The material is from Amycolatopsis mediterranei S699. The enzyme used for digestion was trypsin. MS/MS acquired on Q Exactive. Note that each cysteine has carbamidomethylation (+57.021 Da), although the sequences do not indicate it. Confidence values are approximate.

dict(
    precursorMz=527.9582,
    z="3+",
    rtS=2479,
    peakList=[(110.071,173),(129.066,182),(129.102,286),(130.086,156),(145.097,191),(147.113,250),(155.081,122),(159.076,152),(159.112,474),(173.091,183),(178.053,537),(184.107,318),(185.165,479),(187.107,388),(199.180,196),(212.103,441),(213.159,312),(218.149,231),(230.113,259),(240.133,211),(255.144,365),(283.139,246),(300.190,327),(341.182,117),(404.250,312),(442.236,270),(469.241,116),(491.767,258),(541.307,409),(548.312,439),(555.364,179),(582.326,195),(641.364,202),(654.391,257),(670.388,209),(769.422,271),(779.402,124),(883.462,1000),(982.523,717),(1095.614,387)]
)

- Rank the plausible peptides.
  AGTASVLVNDLHSVAK
Est. probability: 99%
Close rivals: nothing close

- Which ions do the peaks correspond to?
  147.113	y1
218.149	y2
159.112	y3++
404.250	y4
541.307	y5
654.391	y6
769.422	y7
883.462	y8
442.236	y8++
982.523	y9
491.767	y9++
1095.614	y10
548.312	y10++
641.364	y12++
129.066	b2
230.113	b3
129.102	y1-H2O
130.086	y1-NH3
300.190	y3-NH3
212.103	b3-H2O
283.139	b4-H2O
469.241	b6-H2O
582.326	b7-H2O
145.097	internal-TA-CO
155.081	internal-TA-H2O
159.076	internal-GT
173.091	internal-TA
185.165	internal-VL-CO
187.107	internal-SV
213.159	internal-VL
110.071	imm. H

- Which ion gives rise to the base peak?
  The peak at m/z 883.462 is y8: the last 8 residues (NDLHSVAK), charge 1+.